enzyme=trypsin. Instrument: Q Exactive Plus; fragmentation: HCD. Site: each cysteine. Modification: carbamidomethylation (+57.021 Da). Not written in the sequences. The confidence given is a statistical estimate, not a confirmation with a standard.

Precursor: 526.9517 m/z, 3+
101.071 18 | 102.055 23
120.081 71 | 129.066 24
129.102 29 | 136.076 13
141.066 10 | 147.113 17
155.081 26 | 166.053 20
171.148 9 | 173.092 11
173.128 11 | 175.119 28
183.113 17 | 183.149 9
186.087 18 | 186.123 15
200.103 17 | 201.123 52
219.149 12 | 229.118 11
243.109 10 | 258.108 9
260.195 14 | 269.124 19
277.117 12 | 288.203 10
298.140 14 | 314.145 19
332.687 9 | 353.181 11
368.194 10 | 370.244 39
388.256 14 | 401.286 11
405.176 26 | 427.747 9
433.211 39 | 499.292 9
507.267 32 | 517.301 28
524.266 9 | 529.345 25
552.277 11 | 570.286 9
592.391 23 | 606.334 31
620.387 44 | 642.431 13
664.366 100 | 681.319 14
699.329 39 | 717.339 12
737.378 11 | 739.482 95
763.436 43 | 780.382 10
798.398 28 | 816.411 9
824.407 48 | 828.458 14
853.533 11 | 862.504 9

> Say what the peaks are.
101.071: immonium Q; 102.055: a1; 120.081: immonium F; 129.102: y1-H2O; 147.113: y1; 173.092: a2; 258.108: b3; 260.195: y2; 332.687: y5(2+); 368.194: b4-H2O; 370.244: y3-H2O; 388.256: y3; 405.176: int(FEQ); 499.292: y4-H2O; 517.301: y4; 570.286: b6-H2O; 664.366: y5; 699.329: b7-H2O; 717.339: b7; 763.436: y6; 798.398: b8-H2O; 816.411: b8; 862.504: y7

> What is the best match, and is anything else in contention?
EAGKTTEVVFEQLK
Match probability: 99%
Likely co-fragmented peptide: EVSMVNAFR (2+, m/z 526.76): 175.119: y1; 229.118: b2; 507.267: y4; 606.334: y5; 737.378: y6; 824.407: y7